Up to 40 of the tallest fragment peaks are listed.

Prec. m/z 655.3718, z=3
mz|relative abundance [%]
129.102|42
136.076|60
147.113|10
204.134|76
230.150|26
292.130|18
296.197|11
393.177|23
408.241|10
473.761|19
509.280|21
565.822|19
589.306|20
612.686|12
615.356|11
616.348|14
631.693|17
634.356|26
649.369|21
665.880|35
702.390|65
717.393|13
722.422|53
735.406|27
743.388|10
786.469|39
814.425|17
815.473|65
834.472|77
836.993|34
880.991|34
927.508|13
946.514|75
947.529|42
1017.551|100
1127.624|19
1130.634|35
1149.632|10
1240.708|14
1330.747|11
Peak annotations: y1 = 147.113, y2 = 204.134, y5 = 589.306, y6 = 702.390, y7 = 815.473, y7^2 = 408.241, y8 = 946.514, y8^2 = 473.761, y9 = 1017.551, y9^2 = 509.280, y10 = 1130.634, y10^2 = 565.822, y11^2 = 615.356, y12 = 1330.747, y12^2 = 665.880, y13^2 = 722.422, y14^2 = 786.469, y15^2 = 836.993, y16^3 = 612.686, y17^3 = 631.693, b3 = 292.130, b4 = 393.177, b6 = 634.356, b7 = 735.406, b8 = 834.472, b11 = 1149.632, b16^2 = 880.991, y1-18 = 129.102, b6-18 = 616.348, b7-18 = 717.393, precursor-18^3 = 649.369, int. TK = 230.150, immonium Y = 136.076
Shortlist:
#1 AGYTKLTVIAMIIRNDGK [near certain]
Monoisotopic mass: 1963.0925 Da
Error: +0.6 ppm
Explained intensity: 90%
Bond coverage: 15 of 17
Measured neutral mass: 1963.094 Da
Residues whose order the peaks leave open: R14-D16

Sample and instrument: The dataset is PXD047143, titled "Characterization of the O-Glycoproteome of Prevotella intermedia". The sample was sourced from Prevotella intermedia ATCC 25611 = DSM 20706. Sample details: strain: ATCC 25611. Enzymatic digestion was performed using trypsin. Run on Orbitrap Fusion Lumos.